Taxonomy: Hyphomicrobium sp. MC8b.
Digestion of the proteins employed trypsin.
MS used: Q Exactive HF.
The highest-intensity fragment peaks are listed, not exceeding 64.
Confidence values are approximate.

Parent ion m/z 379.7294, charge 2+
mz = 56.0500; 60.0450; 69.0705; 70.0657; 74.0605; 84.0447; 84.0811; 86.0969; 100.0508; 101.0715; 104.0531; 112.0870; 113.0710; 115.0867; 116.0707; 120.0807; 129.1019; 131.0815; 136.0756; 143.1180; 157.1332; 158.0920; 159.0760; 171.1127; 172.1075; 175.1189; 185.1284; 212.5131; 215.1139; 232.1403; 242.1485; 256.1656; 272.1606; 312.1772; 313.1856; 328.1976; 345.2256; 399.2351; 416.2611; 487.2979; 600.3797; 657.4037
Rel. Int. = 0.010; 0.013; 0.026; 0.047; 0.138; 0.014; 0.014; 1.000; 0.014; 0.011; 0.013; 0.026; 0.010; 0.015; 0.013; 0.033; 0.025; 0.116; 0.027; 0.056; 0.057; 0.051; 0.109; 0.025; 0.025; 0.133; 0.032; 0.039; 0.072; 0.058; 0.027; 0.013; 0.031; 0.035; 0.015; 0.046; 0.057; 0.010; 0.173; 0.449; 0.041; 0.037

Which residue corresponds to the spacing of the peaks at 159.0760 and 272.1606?
Observed 113.0846, residue mass 113.0841, matched to leucine or isoleucine (L/I).

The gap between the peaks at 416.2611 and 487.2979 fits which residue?
Difference 71.0368, in line with alanine (A) (residue mass 71.0371).

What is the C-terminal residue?
Arginine, written R.

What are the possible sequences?
TGIAAIGR (99%)

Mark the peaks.
175.12 is y1, 232.14 is y2, 345.23 is y3, 416.26 is y4, 487.30 is y5, 600.38 is y6, 657.40 is y7, 159.08 is b2, 272.16 is b3, 158.09 is y1-NH3, 215.11 is y2-NH3, 328.20 is y3-NH3, 399.24 is y4-NH3, 74.06 is a1, 131.08 is a2, 143.12 is internal GI-CO, 157.13 is internal IA-CO, 171.11 is internal GI, 185.13 is internal IA, 242.15 is internal GIA, 256.17 is internal IAA, 313.19 is internal GIAA, 86.10 is L/I immonium, 112.09 is R-NH3 immonium